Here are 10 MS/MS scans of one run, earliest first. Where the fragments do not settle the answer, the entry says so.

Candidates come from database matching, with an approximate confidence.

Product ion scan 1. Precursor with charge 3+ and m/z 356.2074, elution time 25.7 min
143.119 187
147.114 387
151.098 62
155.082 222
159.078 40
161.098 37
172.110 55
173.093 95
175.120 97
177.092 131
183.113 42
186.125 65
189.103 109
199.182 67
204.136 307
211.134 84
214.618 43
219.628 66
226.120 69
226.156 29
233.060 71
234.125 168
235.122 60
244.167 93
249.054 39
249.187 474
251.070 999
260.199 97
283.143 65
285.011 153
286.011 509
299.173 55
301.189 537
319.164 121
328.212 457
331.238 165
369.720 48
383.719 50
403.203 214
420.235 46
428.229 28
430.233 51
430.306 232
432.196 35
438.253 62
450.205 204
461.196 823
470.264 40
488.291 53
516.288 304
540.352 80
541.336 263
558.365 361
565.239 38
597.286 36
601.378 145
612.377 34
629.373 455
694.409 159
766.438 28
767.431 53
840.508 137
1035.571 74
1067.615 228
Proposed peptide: K[Methyl]MEILHPGK, probability 90%
Bond coverage: 6 of 8 | Species: Homo sapiens
Assignments:
| m/z | ion |
|---|---|
| 147.11 | y1 |
| 204.14 | y2 |
| 301.19 | y3 |
| 151.10 | y3 2+ |
| 438.25 | y4 |
| 219.63 | y4 2+ |
| 403.20 | b3 |
| 516.29 | b4 |
| 629.37 | b5 |
| 766.44 | b6 |
| 383.72 | b6 2+ |
| 186.13 | y2-H2O |
| 420.24 | y4-H2O |
| 488.29 | a4 |
| 601.38 | a5 |

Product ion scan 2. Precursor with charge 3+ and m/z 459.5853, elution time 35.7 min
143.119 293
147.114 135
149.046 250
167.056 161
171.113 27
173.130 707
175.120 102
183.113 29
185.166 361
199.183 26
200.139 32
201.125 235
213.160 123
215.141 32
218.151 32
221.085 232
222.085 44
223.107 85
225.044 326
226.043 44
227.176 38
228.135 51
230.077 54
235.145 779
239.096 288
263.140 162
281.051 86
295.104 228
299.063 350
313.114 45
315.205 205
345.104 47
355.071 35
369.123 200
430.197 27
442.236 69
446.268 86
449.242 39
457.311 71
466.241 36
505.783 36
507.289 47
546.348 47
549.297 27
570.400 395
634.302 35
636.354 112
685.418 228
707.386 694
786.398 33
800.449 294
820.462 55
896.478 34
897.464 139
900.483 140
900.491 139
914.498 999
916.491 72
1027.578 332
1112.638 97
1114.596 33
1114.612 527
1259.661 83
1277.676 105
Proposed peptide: VYSLNDDLK[Methyl]PAK, probability 90%
Bond coverage: 11 of 11 | Species: Homo sapiens
Assignments:
| m/z | ion |
|---|---|
| 147.11 | y1 |
| 218.15 | y2 |
| 315.21 | y3 |
| 457.31 | y4 |
| 570.40 | y5 |
| 685.42 | y6 |
| 800.45 | y7 |
| 914.50 | y8 |
| 1027.58 | y9 |
| 1114.61 | y10 |
| 1277.68 | y11 |
| 263.14 | b2 |
| 200.14 | y2-H2O |
| 201.13 | y2-NH3 |
| 896.48 | y8-H2O |
| 897.46 | y8-NH3 |
| 449.24 | y8-NH3 2+ |
| 505.78 | y9-NH3 2+ |
| 549.30 | y10-NH3 2+ |
| 1259.66 | y11-H2O |
| 235.15 | a2 |
| 228.14 | internal-LN |
| 230.08 | internal-ND |
| 345.10 | internal-NDD |
| 430.20 | internal-SLND |

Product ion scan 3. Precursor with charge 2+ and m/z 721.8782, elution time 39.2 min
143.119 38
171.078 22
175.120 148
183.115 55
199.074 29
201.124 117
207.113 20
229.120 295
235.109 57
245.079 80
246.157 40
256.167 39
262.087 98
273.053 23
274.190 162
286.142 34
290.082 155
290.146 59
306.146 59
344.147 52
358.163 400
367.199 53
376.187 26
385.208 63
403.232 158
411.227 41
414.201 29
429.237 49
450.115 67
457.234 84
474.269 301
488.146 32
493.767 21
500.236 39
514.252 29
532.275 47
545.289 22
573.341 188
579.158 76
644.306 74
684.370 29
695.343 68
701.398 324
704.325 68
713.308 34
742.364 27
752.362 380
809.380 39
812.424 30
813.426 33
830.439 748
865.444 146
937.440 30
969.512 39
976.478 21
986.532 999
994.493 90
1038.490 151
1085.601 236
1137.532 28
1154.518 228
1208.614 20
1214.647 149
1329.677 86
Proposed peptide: LDEVK[Formyl]EQVAEVR, probability 90%
Bond coverage: 11 of 11 | Species: Homo sapiens
Assignments:
| m/z | ion |
|---|---|
| 175.12 | y1 |
| 274.19 | y2 |
| 403.23 | y3 |
| 474.27 | y4 |
| 573.34 | y5 |
| 701.40 | y6 |
| 830.44 | y7 |
| 986.53 | y8 |
| 493.77 | y8 2+ |
| 1085.60 | y9 |
| 1214.65 | y10 |
| 1329.68 | y11 |
| 229.12 | b2 |
| 358.16 | b3 |
| 457.23 | b4 |
| 742.36 | b6 |
| 684.37 | y6-NH3 |
| 812.42 | y7-H2O |
| 813.43 | y7-NH3 |
| 969.51 | y8-NH3 |
| 201.12 | a2 |
| 429.24 | a4 |
| 245.08 | internal-DE |
| 256.17 | internal-VK[Formyl] |
| 286.14 | internal-K[Formyl]E |
| 344.15 | internal-DEV |
| 367.20 | internal-EVK[Formyl]-H2O |
| 385.21 | internal-EVK[Formyl] |
| 414.20 | internal-K[Formyl]EQ |
| 500.24 | internal-DEVK[Formyl] |
| 514.25 | internal-EVK[Formyl]E |

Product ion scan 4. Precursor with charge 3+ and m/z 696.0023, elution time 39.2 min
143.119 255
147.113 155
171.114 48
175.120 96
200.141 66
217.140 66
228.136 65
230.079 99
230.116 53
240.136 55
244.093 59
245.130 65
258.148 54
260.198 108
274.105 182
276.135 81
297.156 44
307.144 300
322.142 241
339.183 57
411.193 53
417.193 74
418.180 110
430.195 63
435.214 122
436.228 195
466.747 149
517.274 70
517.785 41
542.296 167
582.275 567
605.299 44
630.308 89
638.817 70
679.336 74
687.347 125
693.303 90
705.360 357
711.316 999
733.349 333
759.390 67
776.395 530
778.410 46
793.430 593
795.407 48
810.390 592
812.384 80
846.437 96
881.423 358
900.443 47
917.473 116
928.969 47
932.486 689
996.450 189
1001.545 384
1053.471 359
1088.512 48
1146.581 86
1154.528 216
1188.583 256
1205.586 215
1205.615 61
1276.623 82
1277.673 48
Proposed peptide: NDGKLYAK[Acetyl]TGDAVEFQC[Carbamidomethyl]K, probability 65%; alternatively NDGK[Acetyl]LYAKTGDAVEFQC[Carbamidomethyl]K, probability 20%; alternatively none of these, probability 15%
The doubt is over which residue is modified.
Species: Homo sapiens
Assignments, taking the likeliest candidate:
| m/z | ion |
|---|---|
| 147.11 | y1 |
| 307.14 | y2 |
| 582.28 | y4 |
| 711.32 | y5 |
| 810.39 | y6 |
| 881.42 | y7 |
| 996.45 | y8 |
| 1053.47 | y9 |
| 1154.53 | y10 |
| 928.97 | y16 2+ |
| 230.08 | b2 |
| 932.49 | b8 |
| 466.75 | b8 2+ |
| 517.27 | b9 2+ |
| 1205.59 | b11 |
| 1276.62 | b12 |
| 638.82 | b12 2+ |
| 417.19 | y3-H2O |
| 418.18 | y3-NH3 |
| 693.30 | y5-H2O |
| 630.31 | b12-NH3 2+ |
| 171.11 | internal-AV |
| 244.09 | internal-GDA |
| 274.11 | internal-TGD |
| 276.14 | internal-FQ |
| 143.12 | immonium K(ac) |

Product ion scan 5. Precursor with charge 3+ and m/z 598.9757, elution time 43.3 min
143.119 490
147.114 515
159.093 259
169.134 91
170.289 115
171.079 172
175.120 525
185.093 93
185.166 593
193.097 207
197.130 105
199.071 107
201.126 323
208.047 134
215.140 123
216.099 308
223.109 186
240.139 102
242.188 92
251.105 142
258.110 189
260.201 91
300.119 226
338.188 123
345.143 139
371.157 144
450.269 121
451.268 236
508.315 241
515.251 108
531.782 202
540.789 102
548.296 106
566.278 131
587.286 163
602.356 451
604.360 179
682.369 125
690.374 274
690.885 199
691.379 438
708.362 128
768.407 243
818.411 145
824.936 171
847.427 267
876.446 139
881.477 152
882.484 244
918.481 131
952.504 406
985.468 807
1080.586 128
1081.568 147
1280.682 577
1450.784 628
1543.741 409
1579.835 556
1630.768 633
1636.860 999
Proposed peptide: [Carbamidomethyl]-TGEAVAEKDSEITFIK, probability 55%; alternatively none of these, probability 45%
Assignments:
| m/z | ion |
|---|---|
| 147.11 | y1 |
| 260.20 | y2 |
| 508.32 | y4 |
| 952.50 | y8 |
| 1080.59 | y9 |
| 1280.68 | y11 |
| 690.37 | y12 2+ |
| 1450.78 | y13 |
| 1579.84 | y14 |
| 1636.86 | y15 |
| 216.10 | b2 |
| 345.14 | b3 |
| 515.25 | b5 |
| 242.19 | y2-H2O |
| 258.11 | internal-GEA |

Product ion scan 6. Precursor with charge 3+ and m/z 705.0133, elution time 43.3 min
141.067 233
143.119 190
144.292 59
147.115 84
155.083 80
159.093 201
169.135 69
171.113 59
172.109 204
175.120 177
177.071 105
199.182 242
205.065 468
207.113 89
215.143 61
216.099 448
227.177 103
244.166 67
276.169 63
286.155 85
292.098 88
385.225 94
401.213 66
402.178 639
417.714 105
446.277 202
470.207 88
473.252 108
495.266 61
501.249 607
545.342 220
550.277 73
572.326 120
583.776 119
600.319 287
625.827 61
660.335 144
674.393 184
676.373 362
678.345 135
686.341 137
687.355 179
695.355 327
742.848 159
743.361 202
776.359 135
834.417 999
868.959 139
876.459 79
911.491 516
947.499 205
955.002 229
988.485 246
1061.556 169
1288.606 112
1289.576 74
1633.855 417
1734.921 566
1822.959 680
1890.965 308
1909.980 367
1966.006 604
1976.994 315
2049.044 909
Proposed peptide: M[Oxidation]GSSTSEK[Methyl]TLNIC[Carbamidomethyl]EVGTIR, probability 70%; alternatively M[Oxidation]GSSTSE[Methyl]KTLNIC[Carbamidomethyl]EVGTIR, probability 15%
The doubt is over which residue is modified.
Species: Homo sapiens
Assignments, taking the likeliest candidate:
| m/z | ion |
|---|---|
| 175.12 | y1 |
| 446.28 | y4 |
| 545.34 | y5 |
| 674.39 | y6 |
| 834.42 | y7 |
| 417.71 | y7 2+ |
| 947.50 | y8 |
| 1061.56 | y9 |
| 1633.86 | y14 |
| 1734.92 | y15 |
| 911.49 | y16 2+ |
| 955.00 | y17 2+ |
| 1966.01 | y18 |
| 205.07 | b2 |
| 292.10 | b3 |
| 470.21 | b9 2+ |
| 583.78 | b11 2+ |
| 1890.97 | y17-H2O |
| 141.07 | b2-CH4SO |
| 177.07 | a2 |
| 501.25 | internal-LNIC[Carbamidomethyl] |

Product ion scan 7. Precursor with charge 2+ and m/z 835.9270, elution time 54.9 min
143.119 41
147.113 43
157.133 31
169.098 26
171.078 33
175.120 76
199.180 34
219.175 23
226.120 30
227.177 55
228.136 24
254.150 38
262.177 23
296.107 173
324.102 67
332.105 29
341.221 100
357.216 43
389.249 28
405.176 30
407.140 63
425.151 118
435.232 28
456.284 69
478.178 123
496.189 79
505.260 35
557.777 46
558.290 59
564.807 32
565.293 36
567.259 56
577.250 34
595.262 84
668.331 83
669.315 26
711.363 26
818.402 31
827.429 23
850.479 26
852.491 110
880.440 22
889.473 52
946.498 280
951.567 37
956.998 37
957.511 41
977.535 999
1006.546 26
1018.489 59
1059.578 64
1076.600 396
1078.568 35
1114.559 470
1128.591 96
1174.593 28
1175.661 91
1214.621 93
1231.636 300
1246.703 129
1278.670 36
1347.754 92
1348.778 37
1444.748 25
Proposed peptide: C[Carbamidomethyl]YTAVVPLVYGGETK[Methyl], probability 70%; alternatively C[Carbamidomethyl]YTAVVPLVYGGE[Methyl]TK, probability 15%; alternatively none of these, probability 15%
The doubt is over which residue is modified.
Species: Homo sapiens
Assignments, taking the likeliest candidate:
| m/z | ion |
|---|---|
| 262.18 | y2 |
| 505.26 | y5 |
| 668.33 | y6 |
| 977.54 | y9 |
| 1076.60 | y10 |
| 1175.66 | y11 |
| 1246.70 | y12 |
| 1347.75 | y13 |
| 324.10 | b2 |
| 425.15 | b3 |
| 496.19 | b4 |
| 595.26 | b5 |
| 143.12 | y1-H2O |
| 1059.58 | y10-NH3 |
| 407.14 | b3-H2O |
| 478.18 | b4-H2O |
| 577.25 | b5-H2O |
| 296.11 | a2 |
| 567.26 | a5 |
| 827.43 | precursor-NH3 2+ |

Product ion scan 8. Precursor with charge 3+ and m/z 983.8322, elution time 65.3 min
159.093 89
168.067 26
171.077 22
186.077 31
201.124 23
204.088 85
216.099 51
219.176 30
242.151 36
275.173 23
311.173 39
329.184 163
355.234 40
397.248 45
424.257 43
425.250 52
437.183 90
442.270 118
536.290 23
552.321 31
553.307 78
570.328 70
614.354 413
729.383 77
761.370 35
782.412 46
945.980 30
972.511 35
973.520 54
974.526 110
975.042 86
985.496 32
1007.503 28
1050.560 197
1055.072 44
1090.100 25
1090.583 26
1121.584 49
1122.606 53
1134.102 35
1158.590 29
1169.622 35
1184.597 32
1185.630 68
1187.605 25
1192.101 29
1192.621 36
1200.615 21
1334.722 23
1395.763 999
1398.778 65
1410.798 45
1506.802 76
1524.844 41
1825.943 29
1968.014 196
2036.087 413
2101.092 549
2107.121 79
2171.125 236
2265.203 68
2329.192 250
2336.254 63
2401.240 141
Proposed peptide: none found

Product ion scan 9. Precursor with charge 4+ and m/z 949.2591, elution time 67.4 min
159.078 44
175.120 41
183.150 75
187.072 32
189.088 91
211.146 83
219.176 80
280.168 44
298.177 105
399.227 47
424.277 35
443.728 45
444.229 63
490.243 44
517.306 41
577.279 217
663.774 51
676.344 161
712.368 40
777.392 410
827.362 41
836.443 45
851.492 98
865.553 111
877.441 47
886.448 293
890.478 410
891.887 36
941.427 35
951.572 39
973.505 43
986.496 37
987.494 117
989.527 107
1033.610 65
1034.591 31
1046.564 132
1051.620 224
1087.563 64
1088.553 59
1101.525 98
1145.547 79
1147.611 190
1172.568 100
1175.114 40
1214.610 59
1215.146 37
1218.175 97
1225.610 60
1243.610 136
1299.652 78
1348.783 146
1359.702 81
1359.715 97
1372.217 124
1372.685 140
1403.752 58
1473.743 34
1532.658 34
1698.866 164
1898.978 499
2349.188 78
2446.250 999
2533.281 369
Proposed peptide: DAPIVNK[Methyl]VVTPLSPPTNLHLEANPDTGVLTVSWER, probability 80%; alternatively none of these, probability 20%
Assignments:
| m/z | ion |
|---|---|
| 175.12 | y1 |
| 490.24 | y3 |
| 577.28 | y4 |
| 676.34 | y5 |
| 777.39 | y6 |
| 890.48 | y7 |
| 1046.56 | y9 |
| 1147.61 | y10 |
| 1359.70 | y12 |
| 1473.74 | y13 |
| 2349.19 | y21 |
| 2446.25 | y22 |
| 2533.28 | y23 |
| 1372.22 | y25 2+ |
| 187.07 | b2 |
| 1051.62 | b10 |
| 1348.78 | b13 |
| 1218.18 | b23 2+ |
| 1214.61 | y22-H2O 2+ |
| 1033.61 | b10-H2O |
| 1034.59 | b10-NH3 |
| 517.31 | b10-H2O 2+ |
| 159.08 | a2 |
| 183.15 | internal-PI-CO |
| 211.15 | internal-PI |
| 280.17 | internal-VTP-H2O |
| 298.18 | internal-VTP |
| 399.23 | internal-TPLS |

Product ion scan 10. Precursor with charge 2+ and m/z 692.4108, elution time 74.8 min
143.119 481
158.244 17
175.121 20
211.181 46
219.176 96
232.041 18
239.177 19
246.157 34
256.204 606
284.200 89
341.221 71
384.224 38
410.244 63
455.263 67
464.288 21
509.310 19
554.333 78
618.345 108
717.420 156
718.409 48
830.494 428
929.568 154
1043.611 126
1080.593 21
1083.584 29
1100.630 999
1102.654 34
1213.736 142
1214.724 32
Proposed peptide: [Carbamidomethyl]-LLGNVLVC[Carbamidomethyl]VLAR, probability 70%; alternatively none of these, probability 30%
Assignments:
| m/z | ion |
|---|---|
| 175.12 | y1 |
| 246.16 | y2 |
| 618.35 | y5 |
| 717.42 | y6 |
| 830.49 | y7 |
| 929.57 | y8 |
| 1043.61 | y9 |
| 1100.63 | y10 |
| 1213.74 | y11 |
| 284.20 | b2 |
| 341.22 | b3 |
| 455.26 | b4 |
| 554.33 | b5 |
| 143.12 | a1 |
| 256.20 | a2 |

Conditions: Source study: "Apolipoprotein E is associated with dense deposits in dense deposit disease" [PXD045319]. Sample organism: Homo sapiens. The sample: material: laser-microdissected glomeruli (FFPE kidney biopsy); clinical group: dense deposit disease. The digest was prepared with trypsin.